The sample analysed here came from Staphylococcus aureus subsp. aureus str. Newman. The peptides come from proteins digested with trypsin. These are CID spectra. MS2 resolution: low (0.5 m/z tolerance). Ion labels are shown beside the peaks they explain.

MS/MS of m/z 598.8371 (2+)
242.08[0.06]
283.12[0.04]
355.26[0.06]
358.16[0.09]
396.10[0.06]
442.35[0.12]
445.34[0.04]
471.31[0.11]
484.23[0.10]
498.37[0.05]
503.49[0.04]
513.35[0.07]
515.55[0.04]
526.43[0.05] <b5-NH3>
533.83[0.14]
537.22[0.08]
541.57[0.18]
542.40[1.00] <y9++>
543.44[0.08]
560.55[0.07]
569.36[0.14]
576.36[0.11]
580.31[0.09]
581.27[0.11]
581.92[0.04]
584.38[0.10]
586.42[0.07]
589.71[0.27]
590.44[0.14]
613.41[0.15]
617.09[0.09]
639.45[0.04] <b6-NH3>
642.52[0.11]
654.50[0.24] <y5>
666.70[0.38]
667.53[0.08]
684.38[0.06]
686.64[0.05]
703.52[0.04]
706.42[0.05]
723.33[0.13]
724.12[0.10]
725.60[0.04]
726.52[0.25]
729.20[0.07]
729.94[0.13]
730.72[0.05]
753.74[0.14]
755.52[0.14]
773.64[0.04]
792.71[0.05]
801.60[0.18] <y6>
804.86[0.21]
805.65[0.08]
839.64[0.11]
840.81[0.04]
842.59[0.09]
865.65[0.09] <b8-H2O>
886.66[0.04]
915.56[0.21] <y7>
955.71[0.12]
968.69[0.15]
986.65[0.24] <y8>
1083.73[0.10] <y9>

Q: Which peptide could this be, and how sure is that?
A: LPANFLNLER[Label:13C(6)15N(4)], 0.99